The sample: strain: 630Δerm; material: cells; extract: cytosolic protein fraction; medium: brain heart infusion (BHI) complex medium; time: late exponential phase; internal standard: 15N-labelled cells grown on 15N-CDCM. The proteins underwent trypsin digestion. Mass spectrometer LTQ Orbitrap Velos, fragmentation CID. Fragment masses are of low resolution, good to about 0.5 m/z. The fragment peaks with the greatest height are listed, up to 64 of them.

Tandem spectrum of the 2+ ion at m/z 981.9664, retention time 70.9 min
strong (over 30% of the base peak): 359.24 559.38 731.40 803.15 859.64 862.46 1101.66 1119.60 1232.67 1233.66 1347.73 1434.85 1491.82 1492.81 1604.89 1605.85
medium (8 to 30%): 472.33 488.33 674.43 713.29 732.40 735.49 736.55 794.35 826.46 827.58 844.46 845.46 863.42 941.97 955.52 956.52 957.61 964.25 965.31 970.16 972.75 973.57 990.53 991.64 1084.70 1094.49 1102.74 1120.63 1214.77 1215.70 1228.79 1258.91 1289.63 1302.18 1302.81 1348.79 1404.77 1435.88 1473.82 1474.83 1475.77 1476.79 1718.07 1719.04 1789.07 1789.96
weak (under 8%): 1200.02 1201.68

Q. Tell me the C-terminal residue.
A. Arginine (R)

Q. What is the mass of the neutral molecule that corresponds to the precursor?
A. Result 1961.918 Da; calc: (m/z − 1.00728) × 2.

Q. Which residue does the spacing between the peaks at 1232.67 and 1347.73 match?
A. Delta = 115.06; match: aspartate (D) (residue mass 115.03).

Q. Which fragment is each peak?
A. 359.24 (b3 or y3), 472.33 (b4), 488.33 (y4), 559.38 (y5), 674.43 (y6), 731.40 (y7 or b7), 803.15 (y15++), 826.46 (b8-H2O), 844.46 (b8), 859.64 (y16++), 862.46 (y8), 863.42 (y8 iso1), 955.52 (b9-H2O), 956.52 (b9-NH3), 957.61 (b9-NH3 iso1), 990.53 (y9), 991.64 (y9 iso1), 1101.66 (b10), 1102.74 (b10 iso1), 1119.60 (y10), 1120.63 (y10 iso1), 1232.67 (y11), 1233.66 (y11 iso1), 1289.63 (b12), 1347.73 (y12), 1348.79 (y12 iso1), 1404.77 (b13), 1434.85 (y13), 1435.88 (y13 iso1), 1473.82 (y14-H2O), 1474.83 (y14-H2O iso1), 1475.77 (b14), 1476.79 (b14 iso1), 1491.82 (y14), 1492.81 (y14 iso1), 1604.89 (y15), 1605.85 (y15 iso1)

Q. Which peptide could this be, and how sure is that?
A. NMLLGSDLEQMGDAELAR
Probability: 0.99
Competing matches: none close

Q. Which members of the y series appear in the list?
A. y4, y5, y6, y8, y9, y10, y11, y12, y13, y14, y15 and y16.

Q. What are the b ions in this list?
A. b4, b8, b10, b12, b13 and b14.

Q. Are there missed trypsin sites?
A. It has none.